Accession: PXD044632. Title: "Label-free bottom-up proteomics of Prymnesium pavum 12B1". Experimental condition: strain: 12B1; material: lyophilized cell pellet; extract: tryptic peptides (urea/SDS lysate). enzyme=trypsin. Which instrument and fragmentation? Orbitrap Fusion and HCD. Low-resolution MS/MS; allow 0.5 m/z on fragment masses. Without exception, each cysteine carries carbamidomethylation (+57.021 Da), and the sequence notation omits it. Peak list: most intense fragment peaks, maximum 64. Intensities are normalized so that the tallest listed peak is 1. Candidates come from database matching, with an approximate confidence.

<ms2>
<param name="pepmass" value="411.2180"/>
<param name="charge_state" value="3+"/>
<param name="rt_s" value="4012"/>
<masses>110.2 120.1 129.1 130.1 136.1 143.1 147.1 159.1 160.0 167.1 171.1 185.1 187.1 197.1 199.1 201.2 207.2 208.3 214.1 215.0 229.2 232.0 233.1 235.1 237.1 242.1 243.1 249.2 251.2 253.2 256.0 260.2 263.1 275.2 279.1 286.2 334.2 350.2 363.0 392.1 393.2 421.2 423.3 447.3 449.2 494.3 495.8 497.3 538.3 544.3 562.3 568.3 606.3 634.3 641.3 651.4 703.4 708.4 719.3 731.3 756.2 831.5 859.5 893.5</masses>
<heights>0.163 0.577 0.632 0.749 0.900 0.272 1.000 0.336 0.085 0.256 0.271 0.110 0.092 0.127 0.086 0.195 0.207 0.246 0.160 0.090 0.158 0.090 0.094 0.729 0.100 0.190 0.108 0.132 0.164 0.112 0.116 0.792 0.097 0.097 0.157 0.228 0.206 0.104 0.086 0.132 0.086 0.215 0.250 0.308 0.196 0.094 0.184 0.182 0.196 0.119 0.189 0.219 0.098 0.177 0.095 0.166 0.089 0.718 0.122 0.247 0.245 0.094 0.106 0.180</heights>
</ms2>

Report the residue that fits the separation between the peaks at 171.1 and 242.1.
A difference of 71.0 is observed; it matches alanine (A), residue mass 71.0.

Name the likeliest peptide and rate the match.
1. LGAPHDFAYLK (confidence 0.99)

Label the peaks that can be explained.
immonium H 110.2
immonium F 120.1
y1-H2O 129.1
immonium Y 136.1
a2 143.1
y1 147.1
b2 171.1
b3 242.1
y2 260.2
y3 423.3
y7 2+ 447.3
y4 494.3
y8 2+ 495.8
y5 641.3
y7 893.5

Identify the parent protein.
Myosin motor domain-containing protein (AB1Y20_015654, A0AB34JYI2), residues 292 to 302.